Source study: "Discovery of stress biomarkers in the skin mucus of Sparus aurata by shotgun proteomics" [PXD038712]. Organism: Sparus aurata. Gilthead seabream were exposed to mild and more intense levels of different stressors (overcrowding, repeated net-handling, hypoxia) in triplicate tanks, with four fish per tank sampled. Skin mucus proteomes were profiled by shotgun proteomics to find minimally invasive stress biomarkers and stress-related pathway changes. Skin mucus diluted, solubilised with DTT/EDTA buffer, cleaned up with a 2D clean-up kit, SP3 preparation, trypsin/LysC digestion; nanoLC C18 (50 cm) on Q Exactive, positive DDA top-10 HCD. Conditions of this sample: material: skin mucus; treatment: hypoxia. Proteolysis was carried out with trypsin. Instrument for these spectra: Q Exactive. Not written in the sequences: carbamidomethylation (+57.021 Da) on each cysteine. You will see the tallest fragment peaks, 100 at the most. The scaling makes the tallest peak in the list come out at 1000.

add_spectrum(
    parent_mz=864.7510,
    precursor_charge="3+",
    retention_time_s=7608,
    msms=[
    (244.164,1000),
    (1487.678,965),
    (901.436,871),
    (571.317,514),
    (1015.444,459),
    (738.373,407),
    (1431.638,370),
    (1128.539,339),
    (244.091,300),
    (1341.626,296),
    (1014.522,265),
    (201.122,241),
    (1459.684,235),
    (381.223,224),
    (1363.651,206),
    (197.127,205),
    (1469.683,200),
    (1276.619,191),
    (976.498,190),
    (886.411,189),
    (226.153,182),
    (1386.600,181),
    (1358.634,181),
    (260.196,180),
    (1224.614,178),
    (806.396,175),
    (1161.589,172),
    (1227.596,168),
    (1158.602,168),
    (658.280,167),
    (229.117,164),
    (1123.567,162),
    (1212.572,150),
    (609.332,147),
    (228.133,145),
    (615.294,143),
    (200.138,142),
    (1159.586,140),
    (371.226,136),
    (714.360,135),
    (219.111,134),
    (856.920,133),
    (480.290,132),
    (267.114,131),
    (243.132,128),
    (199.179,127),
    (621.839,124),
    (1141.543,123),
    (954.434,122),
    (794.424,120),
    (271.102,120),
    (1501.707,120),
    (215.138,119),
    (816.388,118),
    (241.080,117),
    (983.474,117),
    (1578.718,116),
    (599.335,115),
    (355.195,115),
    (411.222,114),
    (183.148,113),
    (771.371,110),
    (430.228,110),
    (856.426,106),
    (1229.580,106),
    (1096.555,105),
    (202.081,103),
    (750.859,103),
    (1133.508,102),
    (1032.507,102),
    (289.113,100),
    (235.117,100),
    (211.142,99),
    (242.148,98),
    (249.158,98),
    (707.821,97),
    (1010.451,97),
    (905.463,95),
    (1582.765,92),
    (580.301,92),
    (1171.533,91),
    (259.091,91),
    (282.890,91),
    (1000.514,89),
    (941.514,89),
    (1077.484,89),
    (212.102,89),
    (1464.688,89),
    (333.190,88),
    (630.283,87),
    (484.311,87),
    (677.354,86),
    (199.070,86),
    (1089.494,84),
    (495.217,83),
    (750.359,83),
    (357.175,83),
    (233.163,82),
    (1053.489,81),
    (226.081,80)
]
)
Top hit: KLEIDN[Deamidated]GDELTSDFLYEEVHPK
How sure: 98%
Error: +1.3 ppm; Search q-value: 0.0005; Protein: Twinfilin-1 (TWF1, A0A671YCK4); Position in protein: 295-316; Measured neutral mass: 2591.231 Da; Order taken from the database: K1-E3, G7-D8, P21-K22
Peak assignments: 244.164 -> y2; 381.223 -> y3; 480.290 -> y4; 609.332 -> y5; 738.373 -> y6; 901.436 -> y7; 1014.522 -> y8; 1161.589 -> y9; 1276.619 -> y10; 1363.651 -> y11; 1464.688 -> y12; 371.226 -> b3; 484.311 -> b4; 599.335 -> b5; 714.360 -> b6; 886.411 -> b8; 1015.444 -> b9; 1128.539 -> b10; 1229.580 -> b11; 615.294 -> b11^2+; 1431.638 -> b13; 1578.718 -> b14; 226.153 -> y2-18; 495.217 -> int. EEVH